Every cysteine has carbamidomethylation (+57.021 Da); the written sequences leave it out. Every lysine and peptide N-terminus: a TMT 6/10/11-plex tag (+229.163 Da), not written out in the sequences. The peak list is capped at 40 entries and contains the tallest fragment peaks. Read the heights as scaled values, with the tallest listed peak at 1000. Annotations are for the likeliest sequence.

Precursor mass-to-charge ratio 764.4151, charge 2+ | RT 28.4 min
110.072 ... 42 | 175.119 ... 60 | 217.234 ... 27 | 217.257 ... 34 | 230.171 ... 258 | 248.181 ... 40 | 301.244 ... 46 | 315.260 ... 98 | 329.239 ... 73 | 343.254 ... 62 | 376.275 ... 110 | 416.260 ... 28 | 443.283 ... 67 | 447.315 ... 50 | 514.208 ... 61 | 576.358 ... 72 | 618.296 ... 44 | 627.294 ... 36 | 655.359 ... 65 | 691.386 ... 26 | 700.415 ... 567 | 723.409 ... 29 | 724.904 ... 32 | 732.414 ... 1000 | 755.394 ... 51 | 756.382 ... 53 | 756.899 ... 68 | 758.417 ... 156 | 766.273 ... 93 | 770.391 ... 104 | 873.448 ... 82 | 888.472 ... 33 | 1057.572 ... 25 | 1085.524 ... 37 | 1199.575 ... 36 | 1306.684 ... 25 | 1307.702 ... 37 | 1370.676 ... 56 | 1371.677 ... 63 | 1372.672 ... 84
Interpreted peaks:
376.28 → y1
447.32 → y2
576.36 → y3
691.39 → y4
343.25 → b1
888.47 → b6-CH4SO
315.26 → a1
732.41 → parent-CH4SO^2
230.17 → intact tag
Proposed sequence: IM[+15.9949]SM[+15.9949]IDEAK - good
Matched intensity: 43%; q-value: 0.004; Source protein: Apolipoprotein A-I (Apoa1, P04639); Protein's organism: Rattus norvegicus; Order taken from the database: M2-I5

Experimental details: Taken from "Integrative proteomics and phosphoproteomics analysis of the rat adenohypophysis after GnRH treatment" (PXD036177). This one is from Rattus norvegicus. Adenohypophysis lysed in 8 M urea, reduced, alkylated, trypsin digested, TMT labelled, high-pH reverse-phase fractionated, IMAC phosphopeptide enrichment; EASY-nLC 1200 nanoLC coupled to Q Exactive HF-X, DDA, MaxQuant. enzyme=trypsin. How were the ions fragmented? By HCD.